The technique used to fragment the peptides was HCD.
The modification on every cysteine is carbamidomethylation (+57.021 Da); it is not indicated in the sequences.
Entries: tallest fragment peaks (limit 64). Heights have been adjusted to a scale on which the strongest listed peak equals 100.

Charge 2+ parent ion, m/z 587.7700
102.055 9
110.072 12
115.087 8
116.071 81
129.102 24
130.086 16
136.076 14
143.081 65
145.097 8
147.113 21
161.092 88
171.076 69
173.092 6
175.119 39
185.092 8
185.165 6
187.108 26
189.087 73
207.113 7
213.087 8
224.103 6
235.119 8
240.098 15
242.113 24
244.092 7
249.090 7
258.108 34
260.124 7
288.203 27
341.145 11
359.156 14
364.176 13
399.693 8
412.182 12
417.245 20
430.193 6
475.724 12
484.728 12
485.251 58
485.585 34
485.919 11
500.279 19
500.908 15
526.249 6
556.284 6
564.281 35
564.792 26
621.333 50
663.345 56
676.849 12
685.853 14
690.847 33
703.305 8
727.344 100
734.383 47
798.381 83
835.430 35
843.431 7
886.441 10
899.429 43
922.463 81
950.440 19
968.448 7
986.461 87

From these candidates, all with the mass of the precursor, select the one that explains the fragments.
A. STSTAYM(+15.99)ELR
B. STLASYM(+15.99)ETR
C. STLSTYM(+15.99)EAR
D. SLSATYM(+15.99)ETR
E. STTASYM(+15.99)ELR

(A)

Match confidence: 90%
Assigned peaks: 727.344 y5 | 161.092 a2 | 986.461 y8 | 798.381 y6 | 922.463 y8-CH4SO | 189.087 b2 | 171.076 b2-H2O | 663.345 y5-CH4SO | 734.383 y6-CH4SO | 899.429 y7 | 175.119 y1 | 564.281 y4 | 835.430 y7-CH4SO | 258.108 b3-H2O | 288.203 y2 | 242.113 internal STA-H2O | 417.245 y3 | 500.279 y4-CH4SO | 136.076 imm Y | 359.156 b4-H2O | 364.176 y5 2+ | 484.728 y8-H2O 2+ | 102.055 imm E | 399.693 y6 2+ | 145.097 internal TA-CO | 260.124 internal STA | 968.448 y8-H2O | 430.193 b5-H2O | 173.092 internal TA